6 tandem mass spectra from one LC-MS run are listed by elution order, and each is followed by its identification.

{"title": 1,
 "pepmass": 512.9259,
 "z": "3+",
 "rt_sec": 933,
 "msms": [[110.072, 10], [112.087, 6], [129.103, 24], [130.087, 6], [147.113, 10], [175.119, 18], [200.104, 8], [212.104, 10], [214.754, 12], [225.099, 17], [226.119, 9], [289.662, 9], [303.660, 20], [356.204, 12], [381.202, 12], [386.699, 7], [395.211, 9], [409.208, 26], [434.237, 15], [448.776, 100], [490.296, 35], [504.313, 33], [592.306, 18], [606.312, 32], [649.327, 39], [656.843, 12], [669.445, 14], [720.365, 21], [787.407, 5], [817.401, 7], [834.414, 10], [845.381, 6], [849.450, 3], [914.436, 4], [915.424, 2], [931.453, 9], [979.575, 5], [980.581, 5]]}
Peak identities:
147.113 → y1 +K
720.365 → b6
817.401 → b7 +P
409.208 → b7^2
129.103 → y1-H2O
130.087 → y1-NH3
Likeliest peptide: GEEKYLPELMAEK, probability 90%

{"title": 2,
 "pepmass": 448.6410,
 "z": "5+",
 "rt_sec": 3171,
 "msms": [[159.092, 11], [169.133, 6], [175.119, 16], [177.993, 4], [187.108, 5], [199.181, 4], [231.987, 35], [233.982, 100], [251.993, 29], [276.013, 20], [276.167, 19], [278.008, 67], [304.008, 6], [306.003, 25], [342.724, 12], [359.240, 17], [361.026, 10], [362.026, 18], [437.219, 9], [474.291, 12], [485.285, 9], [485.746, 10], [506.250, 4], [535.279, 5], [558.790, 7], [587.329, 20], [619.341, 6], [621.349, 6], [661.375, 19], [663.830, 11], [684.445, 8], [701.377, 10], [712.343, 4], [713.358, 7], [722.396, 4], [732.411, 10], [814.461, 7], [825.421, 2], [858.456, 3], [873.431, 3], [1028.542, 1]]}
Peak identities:
175.119 → y1 +R
359.240 → y3 +AL
587.329 → y5 +PM
701.377 → y6 +N
814.461 → y7 +I
873.431 → b8
437.219 → b8^2
485.746 → b9^2 +P
535.279 → b10^2 +V
663.830 → b13^2 +AAD
713.358 → b14^2 +V
Likeliest peptide: KEAGTKEEPVAADVINPMALR, probability 99%

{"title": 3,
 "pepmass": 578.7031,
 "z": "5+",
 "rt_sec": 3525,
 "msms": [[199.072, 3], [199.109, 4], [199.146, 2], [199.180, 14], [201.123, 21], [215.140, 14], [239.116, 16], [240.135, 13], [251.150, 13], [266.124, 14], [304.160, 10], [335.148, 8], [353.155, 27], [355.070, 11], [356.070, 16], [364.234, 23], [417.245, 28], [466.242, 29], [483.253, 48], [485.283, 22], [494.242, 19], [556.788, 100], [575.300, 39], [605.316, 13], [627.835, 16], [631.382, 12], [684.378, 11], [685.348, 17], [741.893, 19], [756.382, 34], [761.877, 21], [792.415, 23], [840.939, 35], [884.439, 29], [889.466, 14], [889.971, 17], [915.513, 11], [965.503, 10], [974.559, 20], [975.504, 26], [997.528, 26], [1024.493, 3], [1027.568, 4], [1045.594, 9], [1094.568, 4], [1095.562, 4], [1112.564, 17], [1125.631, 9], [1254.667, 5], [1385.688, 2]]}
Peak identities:
304.160 → y2 +ER
417.245 → y3 +L
685.348 → y5 +MH
756.382 → y6 +A
884.439 → y7 +Q
997.528 → y8 +L
1125.631 → y9 +K
1254.667 → y10 +E
627.835 → y10^2
684.378 → y11^2 +L
741.893 → y12^2 +D
792.415 → y13^2 +T
840.939 → y14^2 +P
889.466 → y15^2 +P
239.116 → b2 +HT
965.503 → b8
483.253 → b8^2
1112.564 → b9 +F
556.788 → b9^2
605.316 → b10^2 +P
761.877 → b13^2 +PTD
1094.568 → b9-H2O
575.300 → p-NH3^5
199.109 → int PT
251.150 → int HL
889.971 → y15^2 M+1
Likeliest peptide: HTQIRPTMFPPTDLEKLQAMHLER, probability 99%

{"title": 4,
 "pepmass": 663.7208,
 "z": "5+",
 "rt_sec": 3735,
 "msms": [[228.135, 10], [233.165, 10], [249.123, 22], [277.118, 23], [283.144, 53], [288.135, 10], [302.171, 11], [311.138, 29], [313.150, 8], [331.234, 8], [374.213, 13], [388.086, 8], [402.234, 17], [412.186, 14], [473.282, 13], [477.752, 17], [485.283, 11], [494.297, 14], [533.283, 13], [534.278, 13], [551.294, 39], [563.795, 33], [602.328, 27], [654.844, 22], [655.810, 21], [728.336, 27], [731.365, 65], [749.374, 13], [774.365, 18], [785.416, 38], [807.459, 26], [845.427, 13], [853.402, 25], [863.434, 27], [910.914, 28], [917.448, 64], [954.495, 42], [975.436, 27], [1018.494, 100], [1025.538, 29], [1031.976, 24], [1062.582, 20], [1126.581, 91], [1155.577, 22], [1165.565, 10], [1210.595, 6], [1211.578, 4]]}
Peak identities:
749.374 → y6
1210.595 → y10
774.365 → y13^2 +SSY
853.402 → y15^2 +GT
910.914 → y16^2 +D
975.436 → y17^2 +E
1031.976 → y18^2 +L
551.294 → b5
863.434 → b8 +PSQ
731.365 → y6-H2O
533.283 → b5-H2O
845.427 → b8-H2O
313.150 → int PSQ
Likeliest peptide: QHSVVPSQIFELEDGTSSYKDFAMSKNNR, probability 90%
Likely co-fragmented peptide: TVTAM(ox)DVVYALK (2+), giving b3 302.171, y3 331.234, y4 494.297, y7 807.459, y8 954.495, y9 1025.538, y10 1126.581

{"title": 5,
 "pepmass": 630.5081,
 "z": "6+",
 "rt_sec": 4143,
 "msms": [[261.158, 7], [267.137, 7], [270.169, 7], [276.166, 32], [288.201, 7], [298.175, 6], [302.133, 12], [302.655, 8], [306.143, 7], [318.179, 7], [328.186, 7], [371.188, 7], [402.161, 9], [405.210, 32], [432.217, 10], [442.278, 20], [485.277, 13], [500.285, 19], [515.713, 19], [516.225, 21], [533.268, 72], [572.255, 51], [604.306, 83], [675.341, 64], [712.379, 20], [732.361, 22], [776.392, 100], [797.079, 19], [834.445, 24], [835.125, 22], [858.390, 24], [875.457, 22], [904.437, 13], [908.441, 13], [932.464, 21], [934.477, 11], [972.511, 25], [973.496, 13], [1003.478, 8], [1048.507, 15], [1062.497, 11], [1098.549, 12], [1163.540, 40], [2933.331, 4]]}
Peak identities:
276.166 → y2 +TR
405.210 → y3 +E
533.268 → y4 +Q
267.137 → y4^2
604.306 → y5 +A
302.655 → y5^2
675.341 → y6 +A
776.392 → y7 +T
875.457 → y8 +V
972.511 → y9 +P
371.188 → b3 +LQE
298.175 → int PVT
302.133 → int DSV
328.186 → int VLD
Likeliest peptide: LQEQEHAVLDSVELHLRVPLEKEIPVTAAQETR, probability 90%

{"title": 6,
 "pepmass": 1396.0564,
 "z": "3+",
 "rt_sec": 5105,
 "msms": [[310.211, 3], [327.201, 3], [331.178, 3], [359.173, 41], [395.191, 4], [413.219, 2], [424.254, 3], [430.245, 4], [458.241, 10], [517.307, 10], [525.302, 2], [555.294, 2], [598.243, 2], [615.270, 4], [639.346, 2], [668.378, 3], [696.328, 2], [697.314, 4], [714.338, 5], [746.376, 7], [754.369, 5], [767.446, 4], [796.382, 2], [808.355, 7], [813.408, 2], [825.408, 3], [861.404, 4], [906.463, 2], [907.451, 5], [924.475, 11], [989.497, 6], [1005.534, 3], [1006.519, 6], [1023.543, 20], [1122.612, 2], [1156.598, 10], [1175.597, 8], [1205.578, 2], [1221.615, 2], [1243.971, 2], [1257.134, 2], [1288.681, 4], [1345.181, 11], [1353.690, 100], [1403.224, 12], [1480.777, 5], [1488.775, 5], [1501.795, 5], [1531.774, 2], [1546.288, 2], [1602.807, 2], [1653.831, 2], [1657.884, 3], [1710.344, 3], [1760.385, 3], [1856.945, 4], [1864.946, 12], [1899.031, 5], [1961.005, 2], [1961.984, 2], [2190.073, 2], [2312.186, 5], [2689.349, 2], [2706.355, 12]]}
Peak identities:
517.307 → y5
746.376 → y7 +ND
861.404 → y8 +D
989.497 → y9 +K
1175.597 → y11 +SV
1288.681 → y12 +I
1501.795 → y14 +NV
1657.884 → y16 +GV
1899.031 → y18 +LQ
2312.186 → y22
1156.598 → y22^2
2706.355 → y26
1353.690 → y26^2
1403.224 → y27^2 +V
1602.807 → y31^2
1710.344 → y33^2 +NT
1864.946 → y36^2 +PIV
359.173 → b3 +MNI
458.241 → b4 +V
555.294 → b5 +P
668.378 → b6 +I
767.446 → b7 +V
1480.777 → b14
2689.349 → y26-NH3
1345.181 → y26-NH3^2
1856.945 → b18-H2O
1961.984 → b38-H2O^2
331.178 → a3
430.245 → a4
310.211 → int IVP
327.201 → int NIV
395.191 → int PPAE
424.254 → int NIVP
525.302 → int PIVNT
639.346 → int PIVNTN
Likeliest peptide: MNIVPIVNTNDAVVPPAEPNSDLQGVNVISVKDNDSLAAR, probability 90%

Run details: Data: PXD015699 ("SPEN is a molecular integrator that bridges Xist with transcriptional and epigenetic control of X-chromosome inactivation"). Organism of origin: Mus musculus. Sample conditions: material: nuclear extract; extract: GFP-trap immunoprecipitate. The proteins were cleaved with trypsin. The measurements used Q Exactive HF-X as the mass spectrometer and HCD for fragmentation.